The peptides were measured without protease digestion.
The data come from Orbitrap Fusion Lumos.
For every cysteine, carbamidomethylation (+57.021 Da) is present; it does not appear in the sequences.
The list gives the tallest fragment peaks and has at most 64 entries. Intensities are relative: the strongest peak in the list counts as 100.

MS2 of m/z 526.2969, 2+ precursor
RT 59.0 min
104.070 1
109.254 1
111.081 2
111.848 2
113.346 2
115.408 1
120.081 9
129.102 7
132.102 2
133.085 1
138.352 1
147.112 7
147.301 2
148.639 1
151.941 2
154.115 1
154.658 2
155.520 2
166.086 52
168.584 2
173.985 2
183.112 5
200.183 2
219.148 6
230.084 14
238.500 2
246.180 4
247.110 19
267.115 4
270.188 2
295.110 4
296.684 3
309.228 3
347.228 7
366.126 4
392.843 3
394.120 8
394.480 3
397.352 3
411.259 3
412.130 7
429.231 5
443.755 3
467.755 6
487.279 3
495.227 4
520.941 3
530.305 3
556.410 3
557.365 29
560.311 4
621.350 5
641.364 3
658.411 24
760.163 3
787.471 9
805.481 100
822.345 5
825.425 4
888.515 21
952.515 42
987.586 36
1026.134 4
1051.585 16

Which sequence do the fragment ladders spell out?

With a charge of 2+, the precursor at m/z 526.2969 amounts to 1050.579 Da as a neutral molecule.

y-ion ladder, read starting at the C-terminus, from H2O plus a proton (19.018):
y1 147.112: +128.094 = K
y2 246.180: +99.068 = V
y3 347.228: +101.048 = T
y5 557.365: +210.137 = maybe L/I + P; order not shown
y6 658.411: +101.046 = T
y7 805.481: +147.070 = F
y8 952.515: +147.034 = M(+15.99)
From the last y ion up to MH+: 99.07 = V

Here is the b series, read from the N-terminus and starting from a proton (1.007):
b2 247.110: +246.103 = maybe M(+15.99) + V; order not shown
b4 495.227: +248.117 = maybe F + T; order not shown

These steps get as far as VM(ox)FT{210.137}TVK, leaving the gaps open.

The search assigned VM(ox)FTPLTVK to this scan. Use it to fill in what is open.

- PL: calculated 210.137, observed 210.137
Its calculated mass is 1050.578 Da, and the precursor gives 1050.579.

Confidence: 0.99
Peak annotations: [(805.481, "y7"), (952.515, "y8"), (557.365, "y5"), (658.411, "y6"), (888.515, "y8-CH4SO"), (247.110, "b2"), (1051.585, "p"), (120.081, "imm. F"), (787.471, "y7-H2O"), (347.228, "y3"), (129.102, "y1-H2O"), (147.112, "y1"), (467.755, "y8-H2O 2+"), (183.112, "b2-CH4SO"), (495.227, "b4"), (295.110, "int(M(ox)F)"), (246.180, "y2"), (267.115, "int(M(ox)F-CO)"), (641.364, "b6-CH4SO"), (411.259, "int(PLTV)")]